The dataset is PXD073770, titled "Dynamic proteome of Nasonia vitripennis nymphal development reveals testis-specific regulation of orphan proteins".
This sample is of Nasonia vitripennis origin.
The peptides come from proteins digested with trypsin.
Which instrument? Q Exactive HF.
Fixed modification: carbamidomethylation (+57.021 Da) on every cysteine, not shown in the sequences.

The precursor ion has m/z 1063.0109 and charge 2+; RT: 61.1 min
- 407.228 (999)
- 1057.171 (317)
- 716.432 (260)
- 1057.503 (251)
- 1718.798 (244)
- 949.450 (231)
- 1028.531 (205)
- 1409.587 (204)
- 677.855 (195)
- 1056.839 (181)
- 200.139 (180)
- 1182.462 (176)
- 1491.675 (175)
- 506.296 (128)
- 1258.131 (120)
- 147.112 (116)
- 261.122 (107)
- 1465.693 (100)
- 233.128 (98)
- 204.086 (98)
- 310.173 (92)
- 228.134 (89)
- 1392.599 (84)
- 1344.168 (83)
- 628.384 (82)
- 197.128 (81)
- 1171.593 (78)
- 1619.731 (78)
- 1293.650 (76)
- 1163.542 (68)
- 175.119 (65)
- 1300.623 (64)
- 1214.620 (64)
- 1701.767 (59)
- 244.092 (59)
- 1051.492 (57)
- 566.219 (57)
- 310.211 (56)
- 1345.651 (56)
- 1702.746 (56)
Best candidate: NIPVLQCHGDCDPIVPYK (99%)
Mods: only the fixed ones
Elemental formula: C93H145N25O28S2
Calculated monoisotopic mass: 2124.0132 Da
Matched intensity: 53%
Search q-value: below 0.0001
From protein: palmitoyl-protein hydrolase (A0A7M7G4V1)
Residues: 167-184
Taxon: Nasonia vitripennis
Precursor neutral mass: 2124.007 Da
Order not shown by the fragments: N1-I2, P3-V4, L5-H8, G9-D12, P13-I14
Peak annotations:
- 407.228 (999) = y_3
- 1057.171 (317) = n/a
- 716.432 (260) = y_6
- 1057.503 (251) = n/a
- 1718.798 (244) = b_15
- 949.450 (231) = y_16^2+
- 1028.531 (205) = n/a
- 1409.587 (204) = b_12
- 677.855 (195) = n/a
- 1056.839 (181) = n/a
- 200.139 (180) = a_2
- 1182.462 (176) = n/a
- 1491.675 (175) = n/a
- 506.296 (128) = y_4
- 1258.131 (120) = n/a
- 147.112 (116) = y_1
- 261.122 (107) = internal PY
- 1465.693 (100) = n/a
- 233.128 (98) = internal PY-28
- 204.086 (98) = n/a
- 310.173 (92) = y_2
- 228.134 (89) = b_2
- 1392.599 (84) = n/a
- 1344.168 (83) = n/a
- 628.384 (82) = n/a
- 197.128 (81) = internal PV
- 1171.593 (78) = n/a
- 1619.731 (78) = b_14
- 1293.650 (76) = n/a
- 1163.542 (68) = y_10
- 175.119 (65) = n/a
- 1300.623 (64) = n/a
- 1214.620 (64) = n/a
- 1701.767 (59) = y_14
- 244.092 (59) = n/a
- 1051.492 (57) = n/a
- 566.219 (57) = n/a
- 310.211 (56) = internal IPV
- 1345.651 (56) = n/a
- 1702.746 (56) = n/a